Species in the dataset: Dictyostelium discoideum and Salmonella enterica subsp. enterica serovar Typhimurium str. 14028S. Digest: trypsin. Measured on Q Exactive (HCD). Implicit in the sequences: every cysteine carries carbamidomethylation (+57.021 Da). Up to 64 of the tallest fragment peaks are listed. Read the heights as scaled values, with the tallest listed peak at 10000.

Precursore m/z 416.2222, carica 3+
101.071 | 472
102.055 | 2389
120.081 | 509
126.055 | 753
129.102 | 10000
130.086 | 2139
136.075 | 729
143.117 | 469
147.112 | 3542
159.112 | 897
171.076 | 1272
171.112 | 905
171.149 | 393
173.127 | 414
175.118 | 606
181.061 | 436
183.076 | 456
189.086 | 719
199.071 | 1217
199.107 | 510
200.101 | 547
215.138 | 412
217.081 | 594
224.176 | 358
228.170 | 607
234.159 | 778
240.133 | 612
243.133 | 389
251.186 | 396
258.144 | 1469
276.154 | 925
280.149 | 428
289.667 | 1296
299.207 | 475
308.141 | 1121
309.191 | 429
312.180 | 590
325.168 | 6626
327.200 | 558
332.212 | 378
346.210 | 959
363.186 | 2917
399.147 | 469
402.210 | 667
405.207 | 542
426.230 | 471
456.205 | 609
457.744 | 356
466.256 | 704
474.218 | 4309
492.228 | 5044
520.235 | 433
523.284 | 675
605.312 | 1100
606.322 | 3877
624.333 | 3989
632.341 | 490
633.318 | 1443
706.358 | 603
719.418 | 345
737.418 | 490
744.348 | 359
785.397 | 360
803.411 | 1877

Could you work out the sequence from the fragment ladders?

Precursor at m/z 416.2222 and 3+, hence neutral mass 1245.645 Da.

Reading from the C-terminal end, the y series starts at water plus a proton (19.018):
y1 147.112: +128.094 = K
y2 276.154: +129.042 = E
y3 363.186: +87.032 = S
y4 492.228: +129.042 = E
y5 605.312: +113.084 = L/I
y6 706.358: +101.046 = T
y7 803.411: +97.053 = P
Last y ion to MH+: 443.24 = unidentified residues

Result: {443.24}PTLESEK, incomplete where a mass is shown. Leu and Ile weigh the same, so both are written L.

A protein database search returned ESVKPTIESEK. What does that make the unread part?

ESVK weighs 443.238, for the gap of 443.24.
Whole peptide: calculated 1245.645 Da, measured 1245.645.

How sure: secure, 99%
Peak labels: a1 at 102.06 | y1-H2O at 129.10 | y1-NH3 at 130.09 | y1 at 147.11 | int(PT-CO) at 171.11 | a2 at 189.09 | b2-H2O at 199.07 | int(PT) at 199.11 | int(TI) at 215.14 | b2 at 217.08 | int(VK) at 228.17 | int(IE) at 243.13 | y2-H2O at 258.14 | y2 at 276.15 | int(KPT-H2O) at 309.19 | int(KPT) at 327.20 | y3 at 363.19 | y7++ at 402.21 | b4-H2O at 426.23 | y8-NH3++ at 457.74 | y8++ at 466.26 | y4-H2O at 474.22 | y4 at 492.23 | b5-H2O at 523.28 | y5 at 605.31 | b6-H2O at 624.33 | y6 at 706.36 | b7-H2O at 737.42 | y7-H2O at 785.40 | y7 at 803.41